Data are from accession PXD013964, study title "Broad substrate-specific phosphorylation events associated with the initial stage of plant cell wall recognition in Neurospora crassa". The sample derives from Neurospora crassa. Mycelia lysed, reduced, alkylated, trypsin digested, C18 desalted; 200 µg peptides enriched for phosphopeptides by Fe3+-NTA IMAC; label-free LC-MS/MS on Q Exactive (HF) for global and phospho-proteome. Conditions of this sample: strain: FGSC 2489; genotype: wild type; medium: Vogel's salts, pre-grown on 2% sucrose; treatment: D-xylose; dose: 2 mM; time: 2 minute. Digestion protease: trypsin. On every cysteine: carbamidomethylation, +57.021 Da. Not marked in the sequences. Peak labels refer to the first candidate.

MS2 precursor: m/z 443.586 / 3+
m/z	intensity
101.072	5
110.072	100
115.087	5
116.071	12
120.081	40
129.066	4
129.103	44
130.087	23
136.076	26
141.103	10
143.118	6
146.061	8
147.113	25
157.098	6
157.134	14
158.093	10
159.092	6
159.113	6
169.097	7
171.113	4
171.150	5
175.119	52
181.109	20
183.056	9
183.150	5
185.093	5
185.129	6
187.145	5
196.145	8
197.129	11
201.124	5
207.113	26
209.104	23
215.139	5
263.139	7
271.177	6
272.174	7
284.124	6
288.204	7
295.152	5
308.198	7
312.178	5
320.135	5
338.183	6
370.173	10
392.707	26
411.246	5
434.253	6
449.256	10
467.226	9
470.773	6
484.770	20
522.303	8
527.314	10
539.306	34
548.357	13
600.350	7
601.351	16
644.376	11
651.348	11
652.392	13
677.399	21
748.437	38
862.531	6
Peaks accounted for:
mz,ion
175.119,y1 +R
312.178,y2 +H
411.246,y3 +V
539.306,y5 +GA
652.392,y6 +I
862.531,y8 +PL
185.093,b2 +SP
370.173,b4 +NA
467.226,b5 +P
158.093,y1-17
295.152,y2-17
157.098,a2
308.198,PPL internal
110.072,imm(H)
Leading candidate: SPNAPPLIGAVHR
Chance of being right: 0.99
Alternative assignments: none
Theoretical neutral mass: 1327.7361 Da
Matched intensity: 30%
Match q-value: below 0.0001
Protein's organism: Neurospora crassa
Residues the ladder does not order: S1-P2, N3-A4, P6-L7, G9-A10